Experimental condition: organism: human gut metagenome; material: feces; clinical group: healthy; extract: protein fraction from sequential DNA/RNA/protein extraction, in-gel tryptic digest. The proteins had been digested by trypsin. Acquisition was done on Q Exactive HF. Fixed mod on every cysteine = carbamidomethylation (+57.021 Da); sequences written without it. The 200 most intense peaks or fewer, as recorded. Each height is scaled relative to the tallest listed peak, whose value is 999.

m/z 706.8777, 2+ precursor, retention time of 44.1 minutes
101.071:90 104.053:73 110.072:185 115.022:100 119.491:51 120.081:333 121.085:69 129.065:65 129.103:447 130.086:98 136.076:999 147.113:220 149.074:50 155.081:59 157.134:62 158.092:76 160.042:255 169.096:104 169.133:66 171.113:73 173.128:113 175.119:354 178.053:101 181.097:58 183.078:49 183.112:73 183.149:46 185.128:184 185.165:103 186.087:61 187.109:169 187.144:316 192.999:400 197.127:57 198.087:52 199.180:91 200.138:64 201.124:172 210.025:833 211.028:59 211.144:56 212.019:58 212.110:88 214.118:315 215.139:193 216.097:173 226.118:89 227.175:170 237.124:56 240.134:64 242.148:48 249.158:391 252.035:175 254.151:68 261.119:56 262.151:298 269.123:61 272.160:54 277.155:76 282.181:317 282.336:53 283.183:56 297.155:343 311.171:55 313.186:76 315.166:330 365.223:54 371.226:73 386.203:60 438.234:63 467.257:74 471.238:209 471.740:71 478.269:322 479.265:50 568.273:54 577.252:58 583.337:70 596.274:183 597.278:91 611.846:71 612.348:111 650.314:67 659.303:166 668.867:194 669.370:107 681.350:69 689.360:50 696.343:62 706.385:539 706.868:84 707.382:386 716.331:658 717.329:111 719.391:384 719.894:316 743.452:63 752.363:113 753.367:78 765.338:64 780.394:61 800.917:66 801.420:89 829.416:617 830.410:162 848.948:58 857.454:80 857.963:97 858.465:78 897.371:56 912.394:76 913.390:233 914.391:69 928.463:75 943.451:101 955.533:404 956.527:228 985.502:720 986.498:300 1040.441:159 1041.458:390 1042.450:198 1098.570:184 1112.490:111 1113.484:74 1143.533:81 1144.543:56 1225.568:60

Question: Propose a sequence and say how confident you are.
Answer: VNTIGVIGPNADSR (confident)

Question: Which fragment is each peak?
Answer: 158.092 is y1-NH3, 175.119 is y1, 214.118 is b2, 254.151 is internal TIG-H2O, 262.151 is y2, 269.123 is internal GPN, 272.160 is internal TIG, 297.155 is b3-H2O, 315.166 is b3, 386.203 is internal NTIG, 467.257 is b5-H2O, 659.303 is y6, 716.331 is y7, 717.329 is y7 iso1, 829.416 is y8, 985.502 is y10, 986.498 is y10 iso1
Likely also present: VSLAGACGVGGYGSR [z=2] - 187.109 is b2, 371.226 is b4, 596.274 is y6, 752.363 is y8, 912.394 is y9